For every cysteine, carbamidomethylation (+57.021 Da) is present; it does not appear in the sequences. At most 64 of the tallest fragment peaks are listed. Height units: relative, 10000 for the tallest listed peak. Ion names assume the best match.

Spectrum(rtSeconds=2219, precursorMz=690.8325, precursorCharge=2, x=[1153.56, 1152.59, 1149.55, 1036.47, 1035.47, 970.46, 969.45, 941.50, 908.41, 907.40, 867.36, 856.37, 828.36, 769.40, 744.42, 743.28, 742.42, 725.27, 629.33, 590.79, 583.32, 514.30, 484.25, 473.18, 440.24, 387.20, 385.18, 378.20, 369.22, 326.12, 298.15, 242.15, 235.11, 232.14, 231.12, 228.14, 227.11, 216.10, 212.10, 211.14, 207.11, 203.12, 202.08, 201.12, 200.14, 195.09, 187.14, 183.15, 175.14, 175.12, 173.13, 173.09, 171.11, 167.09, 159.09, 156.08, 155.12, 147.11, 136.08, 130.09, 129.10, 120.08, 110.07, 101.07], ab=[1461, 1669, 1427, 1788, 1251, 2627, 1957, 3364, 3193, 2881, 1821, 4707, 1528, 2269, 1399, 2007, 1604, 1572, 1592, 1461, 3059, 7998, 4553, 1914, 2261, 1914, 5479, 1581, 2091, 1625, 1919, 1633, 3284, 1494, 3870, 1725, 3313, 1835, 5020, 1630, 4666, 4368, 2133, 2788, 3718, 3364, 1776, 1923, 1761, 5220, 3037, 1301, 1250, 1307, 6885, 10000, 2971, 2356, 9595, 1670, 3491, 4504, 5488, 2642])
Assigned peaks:
- 175.12: y(1) +R
- 514.30: y(4) +PLE
- 629.33: y(5) +D
- 742.42: y(6) +L
- 440.24: y(7)^2+ +H
- 590.79: y(9)^2+ +WD
- 867.36: b(7)
- 173.09: a(2)
- 110.07: immonium H
- 159.09: immonium W
Matches:
- AEWDHLDPLER: confident, 99%
Mods: none
Formula: C61H89N17O20
Calculated mass: 1379.6470 Da
Precursor mass error: +2.5 ppm
Cleavages seen: 6 of 10
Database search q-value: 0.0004
Measured neutral mass: 1379.650 Da

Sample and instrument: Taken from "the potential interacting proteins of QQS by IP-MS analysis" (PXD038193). The sample derives from Arabidopsis thaliana. Conditions of this sample: material: anthers; time: flower stage 12-15; genotype: wild type; extract: anti-FLAG immunoprecipitation. The proteins had been digested by trypsin. Note that the data were acquired on LTQ with HCD fragmentation.